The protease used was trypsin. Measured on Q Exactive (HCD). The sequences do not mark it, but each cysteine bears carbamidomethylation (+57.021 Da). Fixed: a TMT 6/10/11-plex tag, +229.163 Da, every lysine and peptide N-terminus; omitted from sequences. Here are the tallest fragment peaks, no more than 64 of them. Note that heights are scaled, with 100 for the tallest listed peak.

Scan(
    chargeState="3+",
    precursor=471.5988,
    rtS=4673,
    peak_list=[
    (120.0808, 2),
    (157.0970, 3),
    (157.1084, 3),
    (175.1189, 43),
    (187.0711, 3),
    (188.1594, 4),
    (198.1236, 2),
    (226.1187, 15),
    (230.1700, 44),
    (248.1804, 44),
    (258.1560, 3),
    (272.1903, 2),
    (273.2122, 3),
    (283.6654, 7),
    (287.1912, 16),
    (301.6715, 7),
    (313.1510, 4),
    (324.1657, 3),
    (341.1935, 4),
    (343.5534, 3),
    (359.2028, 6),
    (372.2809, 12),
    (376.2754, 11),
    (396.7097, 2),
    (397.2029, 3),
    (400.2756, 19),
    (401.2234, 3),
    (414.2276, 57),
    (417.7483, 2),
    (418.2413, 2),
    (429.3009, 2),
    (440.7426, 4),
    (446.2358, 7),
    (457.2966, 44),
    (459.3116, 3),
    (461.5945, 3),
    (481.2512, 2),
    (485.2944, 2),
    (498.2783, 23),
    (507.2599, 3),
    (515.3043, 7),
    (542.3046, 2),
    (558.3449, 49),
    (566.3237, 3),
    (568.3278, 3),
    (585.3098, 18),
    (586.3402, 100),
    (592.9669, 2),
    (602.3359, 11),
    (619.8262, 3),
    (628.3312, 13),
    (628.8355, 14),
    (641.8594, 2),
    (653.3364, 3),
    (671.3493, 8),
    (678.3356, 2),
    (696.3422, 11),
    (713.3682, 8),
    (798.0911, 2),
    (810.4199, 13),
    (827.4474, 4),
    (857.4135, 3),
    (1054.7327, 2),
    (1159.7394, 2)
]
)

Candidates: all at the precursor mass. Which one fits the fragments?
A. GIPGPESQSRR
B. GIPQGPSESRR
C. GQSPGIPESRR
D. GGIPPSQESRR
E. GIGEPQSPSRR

Option: E; peptide: GIGEPQSPSRR. Matches among the b and y ions: 5 for A, 5 for B, 3 for C, 4 for D and 12 for E.

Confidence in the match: 0.99
Ions assigned: 157.11: y1-18; 175.12: y1; 187.07: int(GE); 198.12: int(PQ-28); 226.12: int(PQ); 230.17: intact tag; 258.16: y4^2; 287.19: b1; 301.67: y5^2; 313.15: int(PQS); 341.19: int(PSR); 372.28: a2; 400.28: b2; 401.22: y3-17; 414.23: y7^2; 429.30: a3; 457.30: b3; 498.28: y4-17; 507.26: y9^2; 515.30: y4; 558.34: a4; 568.33: b4-18; 585.31: y5-17; 586.34: b4; 602.34: y5; 653.34: int(PQSPSR); 713.37: y6-17; 810.42: y7-17; 827.45: y7